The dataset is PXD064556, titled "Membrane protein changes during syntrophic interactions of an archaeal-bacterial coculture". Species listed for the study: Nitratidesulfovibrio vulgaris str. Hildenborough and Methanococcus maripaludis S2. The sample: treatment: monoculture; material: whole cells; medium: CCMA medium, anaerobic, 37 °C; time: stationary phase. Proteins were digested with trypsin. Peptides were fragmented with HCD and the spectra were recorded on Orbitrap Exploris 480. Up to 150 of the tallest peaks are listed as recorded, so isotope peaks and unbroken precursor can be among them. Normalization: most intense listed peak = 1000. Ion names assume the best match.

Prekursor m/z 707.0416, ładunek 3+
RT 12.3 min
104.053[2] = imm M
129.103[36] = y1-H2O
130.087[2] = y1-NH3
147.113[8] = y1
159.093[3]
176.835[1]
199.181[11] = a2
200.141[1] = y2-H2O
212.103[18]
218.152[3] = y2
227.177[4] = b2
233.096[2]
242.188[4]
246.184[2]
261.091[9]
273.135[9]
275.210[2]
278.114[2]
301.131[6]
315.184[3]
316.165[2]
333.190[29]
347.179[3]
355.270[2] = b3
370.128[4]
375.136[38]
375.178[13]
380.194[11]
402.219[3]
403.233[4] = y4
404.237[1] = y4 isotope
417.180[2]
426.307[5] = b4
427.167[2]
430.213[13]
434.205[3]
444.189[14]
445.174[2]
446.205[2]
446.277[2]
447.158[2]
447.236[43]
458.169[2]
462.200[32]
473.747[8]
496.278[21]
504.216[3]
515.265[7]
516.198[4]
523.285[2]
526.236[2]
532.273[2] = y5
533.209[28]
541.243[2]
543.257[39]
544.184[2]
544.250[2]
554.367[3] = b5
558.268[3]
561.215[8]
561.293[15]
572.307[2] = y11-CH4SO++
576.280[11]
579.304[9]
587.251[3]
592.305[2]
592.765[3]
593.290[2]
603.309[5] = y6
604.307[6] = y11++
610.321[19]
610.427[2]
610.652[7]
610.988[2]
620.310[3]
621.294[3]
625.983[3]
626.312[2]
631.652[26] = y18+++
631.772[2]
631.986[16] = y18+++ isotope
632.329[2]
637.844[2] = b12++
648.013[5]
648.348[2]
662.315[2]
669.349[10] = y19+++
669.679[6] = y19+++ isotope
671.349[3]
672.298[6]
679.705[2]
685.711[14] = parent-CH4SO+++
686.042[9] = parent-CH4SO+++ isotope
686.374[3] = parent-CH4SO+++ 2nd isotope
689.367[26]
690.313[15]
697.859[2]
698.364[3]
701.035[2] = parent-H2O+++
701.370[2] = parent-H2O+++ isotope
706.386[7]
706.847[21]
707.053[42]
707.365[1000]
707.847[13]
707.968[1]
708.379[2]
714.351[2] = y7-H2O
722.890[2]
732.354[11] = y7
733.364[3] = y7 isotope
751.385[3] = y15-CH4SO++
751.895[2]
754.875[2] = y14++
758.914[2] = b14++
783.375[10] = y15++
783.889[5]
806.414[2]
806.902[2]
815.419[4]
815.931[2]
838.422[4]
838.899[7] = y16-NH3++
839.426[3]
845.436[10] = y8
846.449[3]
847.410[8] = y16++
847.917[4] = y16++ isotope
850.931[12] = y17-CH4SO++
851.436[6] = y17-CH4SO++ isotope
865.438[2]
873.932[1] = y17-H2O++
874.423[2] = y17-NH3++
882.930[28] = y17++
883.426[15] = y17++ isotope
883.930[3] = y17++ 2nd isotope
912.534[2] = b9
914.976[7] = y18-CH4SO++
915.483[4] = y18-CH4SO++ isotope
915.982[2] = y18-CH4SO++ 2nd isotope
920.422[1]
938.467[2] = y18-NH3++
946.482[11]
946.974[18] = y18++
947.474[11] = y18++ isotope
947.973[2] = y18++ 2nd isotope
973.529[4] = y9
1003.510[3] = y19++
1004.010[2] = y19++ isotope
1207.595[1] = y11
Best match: ILKAQGTAESM[Oxidation]KIEAEGQAK
Probability correct: 99%
Mods: oxidation on M11 | Calculated mass: 2118.0991 Da | Precursor error: +1.8 ppm | Matched intensity: 18% | Protein: Band 7 protein:Stomatin (MMP1036, Q6LYF5) | Residues: 197-216 | Species: Methanococcus maripaludis | Observed mass: 2118.103 Da | Residues the ladder does not order: T7-E9, S10-M11, G17-Q18